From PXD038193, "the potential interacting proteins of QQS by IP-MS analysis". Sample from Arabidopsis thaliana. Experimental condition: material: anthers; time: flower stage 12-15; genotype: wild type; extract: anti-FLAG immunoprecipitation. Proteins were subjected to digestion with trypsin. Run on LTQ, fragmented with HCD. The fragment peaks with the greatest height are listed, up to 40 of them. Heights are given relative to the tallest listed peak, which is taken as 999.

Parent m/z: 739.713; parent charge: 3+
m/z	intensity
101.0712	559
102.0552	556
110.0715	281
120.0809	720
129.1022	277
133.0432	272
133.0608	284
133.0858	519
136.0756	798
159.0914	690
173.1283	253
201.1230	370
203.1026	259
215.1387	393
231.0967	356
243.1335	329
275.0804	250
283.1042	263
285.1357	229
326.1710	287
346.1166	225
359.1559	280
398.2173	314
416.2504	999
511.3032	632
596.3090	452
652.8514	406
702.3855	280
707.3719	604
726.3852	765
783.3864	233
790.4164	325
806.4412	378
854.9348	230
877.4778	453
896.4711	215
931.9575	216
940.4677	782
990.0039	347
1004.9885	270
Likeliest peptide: TEQPLDVLVC[+57.0215]NAAVYQPTAK
Estimated confidence: 90%
Formula: C97H157N25O32S
Order taken from the database: T1-E2, P4-V7, V9-A12, Y15-Q16, P17-K20
Ion assignments: imm(Q) at 101.0712, imm(E) at 102.0552, y1-H2O at 129.1022, imm(C(cam)) at 133.0432, imm(Y) at 136.0756, y2-NH3 at 201.1230, a2 at 203.1026, b2 at 231.0967, int. PLD at 326.1710, int. C[+57.0215]NA at 346.1166, b3 at 359.1559, y4 at 416.2504, y6 at 707.3719, b7 at 783.3864, y7 at 806.4412, y8 at 877.4778, b8 at 896.4711